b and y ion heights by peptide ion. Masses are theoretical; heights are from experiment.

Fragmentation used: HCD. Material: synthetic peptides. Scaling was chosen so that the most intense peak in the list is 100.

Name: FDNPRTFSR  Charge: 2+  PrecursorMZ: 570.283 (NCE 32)
• [175.119, 20] y1
• [263.103, 12] b2
• [382.214, 16] y6++
• [439.236, 100] y7++
• [510.267, 8] y4
• [965.448, 4] b8

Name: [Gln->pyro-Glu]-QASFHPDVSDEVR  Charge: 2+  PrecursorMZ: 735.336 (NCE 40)
• [175.119, 36] y1
• [274.187, 45] y2
• [403.230, 28] y3
• [518.257, 8] y4
• [527.252, 12] y9++
• [554.236, 14] b5
• [605.289, 9] y5
• [704.357, 48] y6
• [766.315, 6] b7
• [819.384, 13] y7
• [865.384, 2] b8
• [916.437, 100] y8
• [1053.496, 4] y9
• [1067.443, 3] b10
• [1196.485, 2] b11

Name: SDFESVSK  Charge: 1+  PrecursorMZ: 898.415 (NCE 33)
• [147.113, 19] y1
• [203.066, 15] b2
• [234.145, 95] y2
• [333.213, 50] y3
• [350.135, 68] b3
• [420.245, 100] y4
• [479.177, 57] b4
• [549.288, 21] y5
• [566.209, 54] b5
• [665.278, 10] b6
• [696.356, 48] y6
• [752.310, 9] b7
• [811.383, 4] y7

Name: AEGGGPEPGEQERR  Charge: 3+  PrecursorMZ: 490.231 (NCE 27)
• [201.087, 13] b2
• [258.108, 1] b3
• [331.220, 1] y2
• [436.223, 12] y7++
• [549.270, 8] y9++
• [577.781, 6] y10++
• [606.292, 8] y11++
• [634.803, 100] y12++
• [699.324, 4] y13++

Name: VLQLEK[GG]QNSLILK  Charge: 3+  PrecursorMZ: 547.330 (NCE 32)
• [147.113, 63] y1
• [187.144, 18] y3++
• [213.160, 66] b2
• [260.197, 100] y2
• [341.218, 33] b3
• [373.281, 35] y3
• [454.302, 6] b4
• [486.365, 23] y4
• [529.322, 37] y8++
• [573.397, 37] y5
• [583.345, 5] b5
• [593.843, 18] y9++
• [650.385, 41] y10++
• [687.440, 71] y6
• [714.414, 30] y11++
• [770.956, 27] y12++
• [815.499, 59] y7
• [1057.636, 29] y8
• [1186.679, 36] y9
• [1299.763, 15] y10

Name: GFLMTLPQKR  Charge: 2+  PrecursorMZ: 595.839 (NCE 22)
• [318.181, 75] b3
• [437.252, 50] y7++
• [493.794, 75] y8++
• [528.325, 100] y4
• [641.409, 25] y5
• [742.457, 75] y6
• [873.497, 50] y7

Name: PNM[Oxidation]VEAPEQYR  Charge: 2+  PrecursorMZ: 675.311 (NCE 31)
• [175.119, 9] y1
• [212.103, 44] b2
• [338.182, 5] y2
• [346.672, 2] y5++
• [359.138, 53] b3
• [458.207, 15] b4
• [466.241, 8] y3
• [569.763, 3] y9++
• [587.249, 8] b5
• [595.283, 5] y4
• [626.785, 5] y10++
• [658.286, 10] b6
• [692.336, 91] y5
• [763.373, 72] y6
• [892.416, 100] y7
• [991.484, 59] y8
• [1138.520, 21] y9
• [1252.563, 12] y10

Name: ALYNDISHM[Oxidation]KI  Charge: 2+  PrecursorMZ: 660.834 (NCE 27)
• [185.128, 33] b2
• [260.197, 13] y2
• [348.192, 10] b3
• [407.232, 16] y3
• [487.242, 11] y8++
• [544.291, 14] y4
• [568.774, 100] y9++
• [577.262, 17] b5
• [595.287, 18] b10++
• [625.316, 25] y10++
• [631.323, 28] y5
• [690.346, 4] b6
• [744.407, 19] y6
• [859.434, 20] y7
• [914.437, 8] b8
• [973.477, 47] y8
• [1061.472, 8] b9
• [1136.541, 43] y9
• [1189.567, 4] b10